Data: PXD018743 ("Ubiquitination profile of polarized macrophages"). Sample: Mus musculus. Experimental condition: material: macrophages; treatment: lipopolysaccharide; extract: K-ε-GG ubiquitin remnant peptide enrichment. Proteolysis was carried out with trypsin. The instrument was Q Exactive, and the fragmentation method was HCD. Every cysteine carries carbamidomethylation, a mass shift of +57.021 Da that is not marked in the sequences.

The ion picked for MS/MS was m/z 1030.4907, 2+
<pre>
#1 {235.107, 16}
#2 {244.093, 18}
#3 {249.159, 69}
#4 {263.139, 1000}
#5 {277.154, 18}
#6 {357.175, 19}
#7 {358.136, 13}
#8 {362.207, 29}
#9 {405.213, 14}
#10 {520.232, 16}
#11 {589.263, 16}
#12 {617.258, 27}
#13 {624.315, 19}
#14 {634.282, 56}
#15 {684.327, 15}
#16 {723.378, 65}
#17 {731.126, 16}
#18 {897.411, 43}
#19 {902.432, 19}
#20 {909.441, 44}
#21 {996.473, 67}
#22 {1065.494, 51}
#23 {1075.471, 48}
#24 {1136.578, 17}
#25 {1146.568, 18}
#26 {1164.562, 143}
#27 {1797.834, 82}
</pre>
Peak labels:
235.107: internal AY
244.093: internal QD
249.159: a(2)
263.139: y(2)
277.154: b(2)
357.175: internal LQD
358.136: internal QDN
362.207: y(3)
405.213: b(3)
617.258: b(5)-17
624.315: internal K(+114.04)FAY
634.282: b(5)
684.327: internal PASGEK(+114.04)
1075.471: b(10)
1797.834: b(15)
Peptide call: YLQDNPASGEK(+114.04)FAYVPF [0.90]
Mods: a diglycine remnant of ubiquitin on K11; Formula: C96H134N22O29; Precursor mass error: -0.9 ppm; Backbone bonds with an ion: 6 of 16; Protein: Lanosterol 14-alpha demethylase (Cyp51a1, Q8K0C4); Position in protein: 426-442; Protein's organism: Mus musculus; Measured neutral mass: 2058.967 Da; Order not fixed by the main ion series: Y1-L2, D4-N5, P6-E10, K11-Y14, P16-F17